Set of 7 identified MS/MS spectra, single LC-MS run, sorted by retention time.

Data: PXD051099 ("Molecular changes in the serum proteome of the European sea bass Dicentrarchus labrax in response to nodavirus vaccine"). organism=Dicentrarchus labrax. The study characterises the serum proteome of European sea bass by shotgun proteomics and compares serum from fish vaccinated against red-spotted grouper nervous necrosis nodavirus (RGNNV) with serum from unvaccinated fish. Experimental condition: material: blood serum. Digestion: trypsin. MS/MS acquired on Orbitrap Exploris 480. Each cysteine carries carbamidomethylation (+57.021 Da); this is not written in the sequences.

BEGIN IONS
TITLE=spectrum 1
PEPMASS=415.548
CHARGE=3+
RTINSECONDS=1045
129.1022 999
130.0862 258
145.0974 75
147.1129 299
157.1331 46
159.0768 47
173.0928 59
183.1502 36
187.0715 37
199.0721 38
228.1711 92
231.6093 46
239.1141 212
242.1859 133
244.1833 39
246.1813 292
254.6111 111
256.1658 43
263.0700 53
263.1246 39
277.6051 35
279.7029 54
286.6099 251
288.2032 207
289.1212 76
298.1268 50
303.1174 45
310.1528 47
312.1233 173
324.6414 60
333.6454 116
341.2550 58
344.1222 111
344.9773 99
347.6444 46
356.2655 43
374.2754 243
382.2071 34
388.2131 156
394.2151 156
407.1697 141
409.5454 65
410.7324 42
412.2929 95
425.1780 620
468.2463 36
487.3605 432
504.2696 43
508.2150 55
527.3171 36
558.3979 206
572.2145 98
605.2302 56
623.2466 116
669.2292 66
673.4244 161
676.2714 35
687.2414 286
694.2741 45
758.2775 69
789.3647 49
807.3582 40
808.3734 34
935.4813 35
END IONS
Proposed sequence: HTADM[+15.9949]DALKVK, very strong, 99%
Bonds covered: 9 of 10 | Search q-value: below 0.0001
What each peak is:
129.10,y_1-H2O
130.09,y_1-NH3
145.10,TA-CO internal
147.11,y_1
159.08,AD-CO internal
173.09,TA internal
187.07,AD internal
228.17,y_2-H2O
239.11,b_2
242.19,LK internal
244.18,y_4++
246.18,y_2
263.07,DM[+15.9949] internal
277.61,b_5-H2O++
279.70,y_5++
286.61,b_5++
310.15,b_3
341.26,LKV internal
344.12,b_6++
356.27,y_3-H2O
374.28,y_3
394.22,parent-CH4SO+++
407.17,b_4-H2O
409.55,parent-H2O+++
410.73,y_7++
412.29,ALKV internal
425.18,b_4
468.25,y_8++
487.36,y_4
508.22,b_5-CH4SO
558.40,y_5
572.21,b_5
623.25,b_6-CH4SO
669.23,b_6-H2O
673.42,y_6
687.24,b_6
694.27,b_7-CH4SO
758.28,b_7
807.36,b_8-CH4SO
935.48,y_8

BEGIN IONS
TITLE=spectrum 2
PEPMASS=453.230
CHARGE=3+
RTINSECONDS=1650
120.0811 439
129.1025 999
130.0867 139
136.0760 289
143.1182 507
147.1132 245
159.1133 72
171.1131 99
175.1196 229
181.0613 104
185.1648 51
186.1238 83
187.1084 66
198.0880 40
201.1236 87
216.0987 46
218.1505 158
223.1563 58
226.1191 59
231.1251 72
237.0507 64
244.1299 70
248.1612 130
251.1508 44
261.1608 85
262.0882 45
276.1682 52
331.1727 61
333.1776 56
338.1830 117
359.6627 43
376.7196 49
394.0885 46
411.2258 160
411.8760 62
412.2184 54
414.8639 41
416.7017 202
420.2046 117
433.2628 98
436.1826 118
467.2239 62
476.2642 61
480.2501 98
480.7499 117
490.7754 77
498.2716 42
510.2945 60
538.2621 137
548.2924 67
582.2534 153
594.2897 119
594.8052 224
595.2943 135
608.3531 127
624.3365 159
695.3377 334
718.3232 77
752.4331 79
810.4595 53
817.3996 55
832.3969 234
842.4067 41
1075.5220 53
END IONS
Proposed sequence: GKQTTFTNFDAK, very strong, 99%
Bonds covered: 8 of 11 | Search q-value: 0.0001
What each peak is:
120.08,F immonium
129.10,y_1-H2O
130.09,y_1-NH3
147.11,y_1
186.12,b_2
201.12,y_2-NH3
218.15,y_2
333.18,y_3
480.25,y_4
498.27,b_5-H2O
594.29,y_5
695.34,y_6
842.41,y_7
Looks chimeric with: AVIDKHIDEYR, charge 3, m/z 453.57; its peaks: b_2 171.11, y_1 175.12, y_2 338.18, y_3 467.22, y_4 582.25, y_6 832.40, y_8 1075.52

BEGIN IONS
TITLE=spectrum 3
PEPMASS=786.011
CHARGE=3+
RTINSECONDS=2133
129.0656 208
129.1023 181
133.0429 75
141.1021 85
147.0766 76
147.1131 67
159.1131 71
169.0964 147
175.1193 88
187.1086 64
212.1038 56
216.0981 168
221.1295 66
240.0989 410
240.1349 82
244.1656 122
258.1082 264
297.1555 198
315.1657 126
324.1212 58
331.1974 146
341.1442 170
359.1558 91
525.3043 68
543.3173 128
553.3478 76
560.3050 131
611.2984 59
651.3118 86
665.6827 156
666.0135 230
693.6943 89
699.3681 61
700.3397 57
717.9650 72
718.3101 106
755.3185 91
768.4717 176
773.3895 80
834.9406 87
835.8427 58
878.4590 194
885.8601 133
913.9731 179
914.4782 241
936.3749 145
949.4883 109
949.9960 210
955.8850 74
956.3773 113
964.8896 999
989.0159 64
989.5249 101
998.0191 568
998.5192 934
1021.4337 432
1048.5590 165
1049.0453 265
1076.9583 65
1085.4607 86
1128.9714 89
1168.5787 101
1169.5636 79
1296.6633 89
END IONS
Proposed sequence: VSQIGTTCCELCTEPECRR, strong, 90%
Bonds covered: 8 of 18 | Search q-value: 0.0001
What each peak is:
133.04,C(cam) immonium
159.11,a_2
169.10,b_2-H2O
175.12,y_1
187.11,b_2
297.16,b_3-H2O
315.17,b_3
755.32,y_11++
885.86,y_13++
936.37,y_14++
955.89,y_15-H2O++
956.38,y_15-NH3++
964.89,y_15++
1021.43,y_16++
1076.96,y_17-NH3++
1085.46,y_17++
1128.97,y_18++

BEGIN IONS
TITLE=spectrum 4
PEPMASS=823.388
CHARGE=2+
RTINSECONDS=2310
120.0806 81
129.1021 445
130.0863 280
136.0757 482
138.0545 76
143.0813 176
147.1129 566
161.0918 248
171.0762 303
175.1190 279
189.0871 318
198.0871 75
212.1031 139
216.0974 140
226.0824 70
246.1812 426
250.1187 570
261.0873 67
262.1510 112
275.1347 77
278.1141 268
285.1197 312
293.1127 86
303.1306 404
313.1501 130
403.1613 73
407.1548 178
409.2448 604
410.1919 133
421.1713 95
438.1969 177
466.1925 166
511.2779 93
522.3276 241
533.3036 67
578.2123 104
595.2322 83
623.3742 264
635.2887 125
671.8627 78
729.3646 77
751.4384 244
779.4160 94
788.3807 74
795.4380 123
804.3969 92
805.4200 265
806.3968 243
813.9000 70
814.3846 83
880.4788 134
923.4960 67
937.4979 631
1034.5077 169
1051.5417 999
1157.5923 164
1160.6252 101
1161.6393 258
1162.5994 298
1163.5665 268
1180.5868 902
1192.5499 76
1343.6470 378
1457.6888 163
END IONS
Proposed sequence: STNYENGEQTLYVK, very strong, 99%
Bonds covered: 12 of 13 | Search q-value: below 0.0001
What each peak is:
129.10,y_1-H2O
130.09,y_1-NH3
136.08,Y immonium
147.11,y_1
161.09,a_2
171.08,b_2-H2O
189.09,b_2
198.09,TN-H2O internal
216.10,TN internal
246.18,y_2
250.12,NY-CO internal
275.13,a_3
278.11,NY internal
285.12,b_3-H2O
293.11,YE internal
303.13,b_3
407.15,NYE internal
409.24,y_3
438.20,a_4
466.19,b_4
522.33,y_4
578.21,b_5-NH3
595.23,b_5
623.37,y_5
751.44,y_6
814.38,parent-H2O++
880.48,y_7
937.50,y_8
1034.51,y_9-NH3
1051.54,y_9
1163.57,y_10-NH3
1180.59,y_10
1343.65,y_11
1457.69,y_12

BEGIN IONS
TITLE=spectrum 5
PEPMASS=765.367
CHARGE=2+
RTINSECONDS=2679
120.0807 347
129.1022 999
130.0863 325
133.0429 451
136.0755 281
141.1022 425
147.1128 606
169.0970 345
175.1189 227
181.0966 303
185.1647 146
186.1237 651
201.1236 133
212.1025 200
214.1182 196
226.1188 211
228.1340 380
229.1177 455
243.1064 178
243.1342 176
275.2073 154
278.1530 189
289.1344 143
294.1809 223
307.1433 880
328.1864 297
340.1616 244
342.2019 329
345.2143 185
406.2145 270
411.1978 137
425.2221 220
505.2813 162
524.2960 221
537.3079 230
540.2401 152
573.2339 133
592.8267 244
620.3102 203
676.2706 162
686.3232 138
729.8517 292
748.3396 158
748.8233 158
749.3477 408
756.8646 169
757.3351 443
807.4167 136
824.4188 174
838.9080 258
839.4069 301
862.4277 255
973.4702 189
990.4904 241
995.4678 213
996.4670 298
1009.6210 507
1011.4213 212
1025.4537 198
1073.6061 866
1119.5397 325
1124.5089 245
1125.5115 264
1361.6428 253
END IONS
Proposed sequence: APNQEQLEDVVCK, very strong, 99%
Bonds covered: 11 of 12 | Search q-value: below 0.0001
What each peak is:
129.10,y_1-H2O
130.09,y_1-NH3
133.04,C(cam) immonium
141.10,a_2
147.11,y_1
169.10,b_2
289.13,y_2-H2O
307.14,y_2
340.16,PNQ internal
406.21,y_3
411.20,b_4
505.28,y_4
540.24,b_5
620.31,y_5
729.85,y_12++
749.35,y_6
756.86,parent-NH3++
862.43,y_7
973.47,y_8-NH3
990.49,y_8
1025.45,b_9
1119.54,y_9
1124.51,b_10
1125.51,b_10 13C
1361.64,y_11

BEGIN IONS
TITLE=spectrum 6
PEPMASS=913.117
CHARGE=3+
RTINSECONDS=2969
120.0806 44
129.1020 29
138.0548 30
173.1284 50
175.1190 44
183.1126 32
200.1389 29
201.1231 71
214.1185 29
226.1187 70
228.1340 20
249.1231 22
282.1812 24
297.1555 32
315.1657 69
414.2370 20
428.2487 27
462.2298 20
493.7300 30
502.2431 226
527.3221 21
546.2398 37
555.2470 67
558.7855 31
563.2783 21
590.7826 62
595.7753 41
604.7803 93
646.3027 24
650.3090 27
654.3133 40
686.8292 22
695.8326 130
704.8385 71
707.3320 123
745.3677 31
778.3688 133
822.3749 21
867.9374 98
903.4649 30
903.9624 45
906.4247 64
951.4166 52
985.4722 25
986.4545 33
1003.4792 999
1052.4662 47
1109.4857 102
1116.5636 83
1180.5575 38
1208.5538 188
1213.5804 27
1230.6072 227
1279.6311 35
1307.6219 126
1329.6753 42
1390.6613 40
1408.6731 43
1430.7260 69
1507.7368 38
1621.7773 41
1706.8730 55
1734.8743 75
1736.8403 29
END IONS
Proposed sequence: FTSSRDQETGVVTVNLPQAGSTSAER, very strong, 99%
Bonds covered: 18 of 25 | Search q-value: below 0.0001
What each peak is:
120.08,F immonium
173.13,VT-CO internal
175.12,y_1
183.11,VT-H2O internal
200.14,NL-CO internal
201.12,VT internal
214.12,VN internal
226.12,PQ internal
228.13,NL internal
249.12,b_2
297.16,PQA internal
315.17,TVN internal
414.24,VTVN internal
428.25,TVNL internal
462.23,y_4
493.73,y_10-NH3++
502.24,y_10++
546.24,b_10-H2O++
555.25,b_10++
558.79,y_11++
563.28,y_5
595.78,b_11-H2O++
604.78,b_11++
650.31,y_6
654.31,b_12++
695.83,b_13-H2O++
704.84,b_13++
707.33,y_7
745.37,b_14-H2O++
778.37,y_8
822.37,b_7
867.94,b_16++
906.42,y_9
951.42,b_8
985.47,y_10-H2O
986.45,y_10-NH3
1003.48,y_10
1052.47,b_9
1109.49,b_10
1116.56,y_11
1180.56,a_11
1208.55,b_11
1213.58,y_12-NH3
1230.61,y_12
1279.63,a_12
1307.62,b_12
1329.68,y_13
1390.66,b_13-H2O
1408.67,b_13
1430.73,y_14
1507.74,b_14
1621.78,b_15
1706.87,a_16
1734.87,b_16

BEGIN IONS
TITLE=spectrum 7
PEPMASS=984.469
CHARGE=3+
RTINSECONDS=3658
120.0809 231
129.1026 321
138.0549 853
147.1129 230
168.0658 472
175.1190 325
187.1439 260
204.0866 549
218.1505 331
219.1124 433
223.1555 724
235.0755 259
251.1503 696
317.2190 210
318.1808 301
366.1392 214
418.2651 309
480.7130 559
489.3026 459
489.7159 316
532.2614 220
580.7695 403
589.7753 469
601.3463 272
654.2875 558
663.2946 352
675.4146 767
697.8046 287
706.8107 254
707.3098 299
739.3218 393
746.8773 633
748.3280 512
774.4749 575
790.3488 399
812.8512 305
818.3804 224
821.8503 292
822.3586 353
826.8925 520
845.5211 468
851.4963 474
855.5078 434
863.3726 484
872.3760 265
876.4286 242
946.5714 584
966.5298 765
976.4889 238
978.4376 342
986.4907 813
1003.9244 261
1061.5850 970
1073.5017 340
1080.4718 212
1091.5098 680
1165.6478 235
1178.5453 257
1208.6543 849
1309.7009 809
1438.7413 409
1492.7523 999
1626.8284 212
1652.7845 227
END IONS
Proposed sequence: HIEGTHDSTISM[+15.9949]STETFDTAVSVATVAK, very strong, 99%
Bonds covered: 21 of 27 | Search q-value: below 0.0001
What each peak is:
120.08,F immonium
129.10,y_1-H2O
147.11,y_1
218.15,y_2
219.11,b_4++
223.16,a_2
235.08,SM[+15.9949] internal
251.15,b_2
317.22,y_3
418.27,y_4
480.71,b_9-H2O++
489.30,y_5
489.72,b_9++
580.77,b_11-H2O++
589.78,b_11++
654.29,b_12-H2O++
663.29,b_12++
675.41,y_7
697.80,b_13-H2O++
706.81,b_13++
707.31,b_13++ 13C
748.33,b_14-H2O++
774.47,y_8
790.35,b_7
812.85,b_15-H2O++
821.85,b_15++
822.36,b_15++ 13C
845.52,y_9
863.37,b_16-H2O++
872.38,b_16++
946.57,y_10
978.44,b_9
1061.59,y_11
1073.50,b_10-H2O
1080.47,b_20-H2O++
1091.51,b_10
1178.55,b_11
1208.65,y_12
1309.70,y_13
1438.74,y_14
1626.83,y_16